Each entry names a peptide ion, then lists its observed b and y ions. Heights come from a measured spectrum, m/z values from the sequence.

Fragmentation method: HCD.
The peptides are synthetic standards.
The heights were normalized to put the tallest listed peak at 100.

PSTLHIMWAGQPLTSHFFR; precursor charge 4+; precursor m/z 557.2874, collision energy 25
<pre>
723.8675 (100%) = y12++
536.2827 (73%) = b5
502.7693 (73%) = y8++
325.1870 (70%) = b6++
595.3093 (69%) = y10++
630.8278 (59%) = y11++
611.8055 (56%) = b11++
710.3632 (56%) = y18+++
789.3878 (50%) = y13++
794.3944 (43%) = y6
390.7073 (37%) = b7++
1004.5312 (34%) = y8
268.6450 (32%) = b5++
681.3525 (30%) = y17+++
483.7469 (28%) = b8++
519.2655 (28%) = b9++
649.3668 (20%) = b6
635.6541 (15%) = b17+++
780.4073 (14%) = b7
185.0921 (13%) = b2
547.7762 (13%) = b10++
606.3147 (13%) = y4
303.6610 (12%) = y4++
397.7008 (12%) = y6++
469.2558 (10%) = y3
526.5942 (10%) = y13+++
609.9752 (9%) = y15+++
175.1190 (8%) = y1
482.9141 (7%) = y12+++
399.2238 (6%) = b4
1189.6113 (5%) = y10
</pre>

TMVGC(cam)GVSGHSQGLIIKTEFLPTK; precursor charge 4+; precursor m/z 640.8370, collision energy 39
<pre>
345.2133 (100%) = y3
233.0954 (61%) = b2
147.1128 (38%) = y1
248.1605 (26%) = y2
835.4560 (25%) = y7
619.3474 (25%) = y17+++
963.5510 (17%) = y8
458.2973 (14%) = y4
605.3657 (9%) = y5
1076.6350 (9%) = y9
734.4083 (7%) = y6
482.2791 (6%) = y8++
928.5175 (6%) = y17++
332.1638 (4%) = b3
1086.5778 (3%) = y20++
1189.7191 (3%) = y10
1006.5624 (3%) = y19++
856.4907 (3%) = y15++
1574.9152 (2%) = y14
1359.8246 (2%) = y12
</pre>

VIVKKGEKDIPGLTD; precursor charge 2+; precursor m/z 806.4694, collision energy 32
<pre>
502.2508 (100%) = y5
1110.6881 (51%) = b10
213.1598 (47%) = b2
689.4268 (38%) = b13++
632.8848 (21%) = b12++
235.0925 (21%) = y2
739.9507 (18%) = b14++
1044.5208 (17%) = y10
1172.6157 (17%) = y11
997.6041 (14%) = b9
1300.7107 (11%) = y12
700.3932 (10%) = y13++
312.2282 (9%) = b3
650.8590 (9%) = y12++
568.4181 (9%) = b5
615.3348 (8%) = y6
555.8477 (7%) = b10++
754.4822 (6%) = b7
1399.7792 (6%) = y13
756.9352 (4%) = y14++
604.3741 (4%) = b11++
882.5771 (3%) = b8
1377.8464 (3%) = b13
1264.7623 (3%) = b12
348.1765 (3%) = y3
440.3231 (3%) = b4
625.4396 (3%) = b6
858.4567 (2%) = y8
586.8115 (2%) = y11++
134.0448 (1%) = y1
</pre>